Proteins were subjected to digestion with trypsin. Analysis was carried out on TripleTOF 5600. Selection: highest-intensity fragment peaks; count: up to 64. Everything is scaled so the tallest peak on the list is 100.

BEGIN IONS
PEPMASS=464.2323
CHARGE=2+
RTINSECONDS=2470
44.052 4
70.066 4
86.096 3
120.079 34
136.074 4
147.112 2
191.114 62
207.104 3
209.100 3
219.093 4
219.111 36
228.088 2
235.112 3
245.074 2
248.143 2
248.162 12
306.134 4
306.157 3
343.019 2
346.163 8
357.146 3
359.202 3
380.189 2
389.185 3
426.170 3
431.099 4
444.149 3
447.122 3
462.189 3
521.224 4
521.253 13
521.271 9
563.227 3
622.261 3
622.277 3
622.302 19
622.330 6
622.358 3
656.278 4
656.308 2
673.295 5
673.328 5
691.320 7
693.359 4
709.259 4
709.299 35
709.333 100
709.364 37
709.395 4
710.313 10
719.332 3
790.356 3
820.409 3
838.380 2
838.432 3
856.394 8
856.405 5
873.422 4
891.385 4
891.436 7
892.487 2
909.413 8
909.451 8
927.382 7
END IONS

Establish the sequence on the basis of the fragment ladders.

For precursor m/z 464.2323 and charge 2+: neutral mass 926.450 Da.

From the C-terminus, the y series, with water plus one proton (19.018) as its origin:
y1 147.112: +128.094 = K
y2 248.162: +101.050 = T
y ion 521.253: +273.091 = a gap of unknown composition
y ion 622.302: +101.049 = T
y ion 709.333: +87.031 = S
y ion 856.405: +147.072 = F
Last y ion to MH+: 71.05 = A

These steps get as far as AFST[273.091]TK, leaving the gaps open.

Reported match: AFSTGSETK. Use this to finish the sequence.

- GSE: calculated 273.096, observed 273.091
The peptide's calculated mass is 926.435 Da.

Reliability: near certain, 99%
Labelled peaks: [(709.333, "y(7)"), (191.114, "a(2)"), (219.111, "b(2)"), (120.079, "imm. F"), (622.302, "y(6)"), (521.253, "y(5)"), (248.162, "y(2)"), (346.163, "y(7)-H2O 2+"), (691.320, "y(7)-H2O"), (856.405, "y(8)"), (147.112, "y(1)")]